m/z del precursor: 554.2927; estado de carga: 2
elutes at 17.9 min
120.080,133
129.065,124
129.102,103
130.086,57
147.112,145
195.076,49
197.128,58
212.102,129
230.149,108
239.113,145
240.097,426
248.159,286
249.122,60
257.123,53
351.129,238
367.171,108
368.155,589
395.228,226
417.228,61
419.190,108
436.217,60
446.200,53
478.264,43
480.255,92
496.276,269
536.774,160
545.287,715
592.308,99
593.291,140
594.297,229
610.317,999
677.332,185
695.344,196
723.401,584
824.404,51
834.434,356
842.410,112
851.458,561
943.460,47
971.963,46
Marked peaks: 120.080 [immonium F], 129.102 [y1-H2O], 130.086 [y1-NH3], 147.112 [y1], 230.149 [y2-H2O], 239.113 [b2-H2O], 240.097 [b2-NH3], 248.159 [y2], 249.122 [int TF], 257.123 [b2], 367.171 [b3-H2O], 368.155 [b3-NH3], 395.228 [y3], 417.228 [y7-H2O^2], 478.264 [y4-H2O], 480.255 [b4-H2O], 496.276 [y4], 545.287 [precursor-H2O^2], 592.308 [y5-H2O], 593.291 [y5-NH3], 594.297 [b5-H2O], 610.317 [y5], 695.344 [b6-H2O], 723.401 [y6], 834.434 [y7-NH3], 842.410 [b7-H2O], 851.458 [y7], 943.460 [b8-H2O]
Match: QQQINTFTK
Estimated confidence: 99%
Not ruled out: none close
Calculated monoisotopic mass: 1106.5720 Da | Precursor error: -1.1 ppm | Bonds covered: 7 of 8 | Species: Spironucleus salmonicida | Measured neutral mass: 1106.571 Da | Order not fixed by the main ion series: none

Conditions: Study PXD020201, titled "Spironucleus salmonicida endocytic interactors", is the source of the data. The specimen is from Spironucleus salmonicida. Recorded for this sample: extract: native anti-HA co-immunoprecipitation eluate. Proteolysis was carried out with trypsin. Tandem mass spectra were obtained on Orbitrap Fusion Lumos.